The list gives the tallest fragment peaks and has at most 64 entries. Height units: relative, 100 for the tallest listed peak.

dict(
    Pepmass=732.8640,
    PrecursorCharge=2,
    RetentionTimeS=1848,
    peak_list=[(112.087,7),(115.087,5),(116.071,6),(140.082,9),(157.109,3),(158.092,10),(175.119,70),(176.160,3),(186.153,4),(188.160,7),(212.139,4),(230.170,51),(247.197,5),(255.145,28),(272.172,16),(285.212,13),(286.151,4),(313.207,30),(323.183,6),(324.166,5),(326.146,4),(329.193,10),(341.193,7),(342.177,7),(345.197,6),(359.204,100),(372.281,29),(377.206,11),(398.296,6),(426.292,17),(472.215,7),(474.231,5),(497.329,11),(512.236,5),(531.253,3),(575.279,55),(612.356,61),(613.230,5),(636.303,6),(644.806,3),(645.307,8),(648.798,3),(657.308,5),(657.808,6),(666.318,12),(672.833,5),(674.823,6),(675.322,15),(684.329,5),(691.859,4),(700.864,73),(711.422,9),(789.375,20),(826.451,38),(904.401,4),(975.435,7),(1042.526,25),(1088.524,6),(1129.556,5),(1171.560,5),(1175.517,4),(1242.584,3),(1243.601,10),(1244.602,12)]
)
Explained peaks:
y1 +R 175.12
y2 +P 272.17
y3 +S 359.20
y4 +D 474.23
y5 +T 575.28
y7 +VD 789.38
y8 +D 904.40
y9 +A 975.44
y10 +I 1088.52
b1 +[TMT6plex]-M[Oxidation] 377.21
y1-H2O 157.11
y1-NH3 158.09
y2-NH3 255.15
y3-H2O 341.19
y3-NH3 342.18
b2-CH4SO 426.29
b3-CH4SO 497.33
b4-CH4SO 612.36
b5-CH4SO 711.42
b6-CH4SO 826.45
b8-CH4SO 1042.53
b9-CH4SO 1129.56
prec-CH4SO 2+ 700.86
Imm-R-NH3 112.09
whole tag 230.17
Candidates, best first:
1. [TMT6plex]-M[Oxidation]IADVDTDSPR (prob. 0.99)
Mods: a TMT 6/10/11-plex tag on the N-terminus and oxidation on M1
Molecular formula: C57[13C]4H102N15[15N]O23S
Monoisotopic mass: 1463.7129 Da
Cleavages seen: 9 of 10
Organism: Mus musculus
Precursor neutral mass: 1463.713 Da
Order not fixed by the main ion series: V5-D6

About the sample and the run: The biological material was derived from Mus musculus. Enzymatic digestion was performed using trypsin. MS instrument: Q Exactive | fragmentation: HCD.